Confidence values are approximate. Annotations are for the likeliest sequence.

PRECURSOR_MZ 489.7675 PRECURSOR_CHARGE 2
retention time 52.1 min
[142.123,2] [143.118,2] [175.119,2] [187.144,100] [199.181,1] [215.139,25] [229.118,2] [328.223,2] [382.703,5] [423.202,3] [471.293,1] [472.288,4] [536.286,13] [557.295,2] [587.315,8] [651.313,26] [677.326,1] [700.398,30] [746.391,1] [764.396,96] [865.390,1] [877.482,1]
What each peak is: 175.119 y1 | 423.202 y3 | 536.286 y4 | 651.313 y5 | 764.396 y6 | 382.703 y6^2 | 877.482 y7 | 215.139 b2 | 328.223 b3 | 472.288 y4-64 | 587.315 y5-64 | 700.398 y6-64 | 746.391 y6-18 | 187.144 a2 | 229.118 LD internal
ID: TILDLM(+15.99)TR
Conf.: 0.99
PTMs: oxidation on M6
Calculated mass: 977.5216 Da
Matched intensity: 97%
Backbone bonds with an ion: 6 of 7
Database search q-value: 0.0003
Precursor neutral mass: 977.520 Da
Order not fixed by the main ion series: M6-T7

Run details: The study covers Yarrowia lipolytica and Rhodotorula toruloides. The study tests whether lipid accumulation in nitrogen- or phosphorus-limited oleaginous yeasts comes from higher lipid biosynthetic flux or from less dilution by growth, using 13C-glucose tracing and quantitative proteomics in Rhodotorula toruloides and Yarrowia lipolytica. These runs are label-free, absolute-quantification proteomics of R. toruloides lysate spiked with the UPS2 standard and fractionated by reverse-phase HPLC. Sample details: strain: IFO0880; material: cells; method: label-free data-dependent acquisition, Orbitrap Fusion Lumos. Proteins were proteolysed with trypsin. Fragmented using HCD.